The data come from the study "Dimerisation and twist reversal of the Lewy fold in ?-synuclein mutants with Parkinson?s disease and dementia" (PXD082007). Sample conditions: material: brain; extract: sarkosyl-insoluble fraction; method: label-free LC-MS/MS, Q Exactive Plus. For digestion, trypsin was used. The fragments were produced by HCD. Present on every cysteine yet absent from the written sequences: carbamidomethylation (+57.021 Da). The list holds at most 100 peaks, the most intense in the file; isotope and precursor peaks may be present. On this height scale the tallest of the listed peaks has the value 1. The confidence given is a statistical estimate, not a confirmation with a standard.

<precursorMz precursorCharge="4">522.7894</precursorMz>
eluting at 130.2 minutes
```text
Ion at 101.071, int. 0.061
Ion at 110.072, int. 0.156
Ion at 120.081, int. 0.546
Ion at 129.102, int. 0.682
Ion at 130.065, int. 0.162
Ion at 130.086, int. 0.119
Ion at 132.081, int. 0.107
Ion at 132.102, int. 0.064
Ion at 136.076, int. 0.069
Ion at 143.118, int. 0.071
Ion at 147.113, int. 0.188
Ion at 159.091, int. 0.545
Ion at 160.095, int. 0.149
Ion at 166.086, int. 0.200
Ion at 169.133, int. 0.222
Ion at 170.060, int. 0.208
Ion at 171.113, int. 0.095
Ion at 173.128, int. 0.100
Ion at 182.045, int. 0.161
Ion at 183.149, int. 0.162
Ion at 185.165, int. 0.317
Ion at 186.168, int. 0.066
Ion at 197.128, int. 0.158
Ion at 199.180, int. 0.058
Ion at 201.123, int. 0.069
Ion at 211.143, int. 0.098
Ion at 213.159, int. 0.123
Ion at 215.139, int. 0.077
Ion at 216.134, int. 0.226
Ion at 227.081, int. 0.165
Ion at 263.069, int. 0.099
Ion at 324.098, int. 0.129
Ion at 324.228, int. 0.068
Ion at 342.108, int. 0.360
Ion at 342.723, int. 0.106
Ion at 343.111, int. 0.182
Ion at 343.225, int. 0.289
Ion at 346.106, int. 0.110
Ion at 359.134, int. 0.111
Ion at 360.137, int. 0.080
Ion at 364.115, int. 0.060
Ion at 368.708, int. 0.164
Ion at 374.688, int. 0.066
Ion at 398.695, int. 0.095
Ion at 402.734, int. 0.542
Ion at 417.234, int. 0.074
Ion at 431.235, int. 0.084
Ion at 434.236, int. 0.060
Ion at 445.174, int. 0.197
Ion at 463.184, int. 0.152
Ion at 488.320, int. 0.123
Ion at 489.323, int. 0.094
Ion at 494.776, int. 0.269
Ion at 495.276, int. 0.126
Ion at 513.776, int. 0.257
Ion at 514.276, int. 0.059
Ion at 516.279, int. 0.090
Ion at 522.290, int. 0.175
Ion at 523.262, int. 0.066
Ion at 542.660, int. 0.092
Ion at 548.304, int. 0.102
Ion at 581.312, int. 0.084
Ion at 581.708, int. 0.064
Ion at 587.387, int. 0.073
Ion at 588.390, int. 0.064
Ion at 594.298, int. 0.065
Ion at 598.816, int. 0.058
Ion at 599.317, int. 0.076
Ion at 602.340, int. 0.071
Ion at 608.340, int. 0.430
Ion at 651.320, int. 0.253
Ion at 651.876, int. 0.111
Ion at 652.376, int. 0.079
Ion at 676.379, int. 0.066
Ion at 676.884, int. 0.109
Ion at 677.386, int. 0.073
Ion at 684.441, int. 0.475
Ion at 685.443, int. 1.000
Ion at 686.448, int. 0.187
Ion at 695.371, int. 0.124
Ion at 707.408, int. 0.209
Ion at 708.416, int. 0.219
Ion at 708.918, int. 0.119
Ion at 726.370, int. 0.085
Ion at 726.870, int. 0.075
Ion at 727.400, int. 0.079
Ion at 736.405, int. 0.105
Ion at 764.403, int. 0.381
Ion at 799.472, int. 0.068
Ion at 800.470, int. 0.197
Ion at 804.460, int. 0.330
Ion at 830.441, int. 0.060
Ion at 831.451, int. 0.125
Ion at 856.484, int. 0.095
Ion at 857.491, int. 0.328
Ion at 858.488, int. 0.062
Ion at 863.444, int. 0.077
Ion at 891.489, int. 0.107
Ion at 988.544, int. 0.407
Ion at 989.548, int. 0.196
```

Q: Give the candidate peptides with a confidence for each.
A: DM(ox)TVPILVSKPPVFTGKDK (99%)

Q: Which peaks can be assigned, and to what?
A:
| m/z | ion |
|---|---|
| 120.081 | F immonium |
| 129.102 | y1-H2O+ |
| 130.086 | y1-NH3+ |
| 147.113 | y1+ |
| 263.069 | b2+ |
| 324.228 | internal PIL |
| 346.106 | b3-H2O+ |
| 364.115 | b3+ |
| 434.236 | internal FTGK |
| 445.174 | b4-H2O+ |
| 463.184 | b4+ |
| 494.776 | y9++ |
| 495.276 | y9++ 13C |
| 542.660 | y15+++ |
| 548.304 | y5+ |
| 599.317 | internal PPVFTG |
| 602.340 | y11++ |
| 651.876 | y12++ |
| 652.376 | y12++ 13C |
| 695.371 | y6+ |
| 708.416 | y13++ |
| 708.918 | y13++ 13C |
| 891.489 | y8+ |
| 988.544 | y9+ |
| 989.548 | y9+ 13C |
Probable second peptide in the scan: GGQTHLGLPVFNTVK (3+, m/z 523.29): b6+ 594.298, y5+ 608.340, b7+ 651.320, y6+ 707.408, b8+ 764.403, y7+ 804.460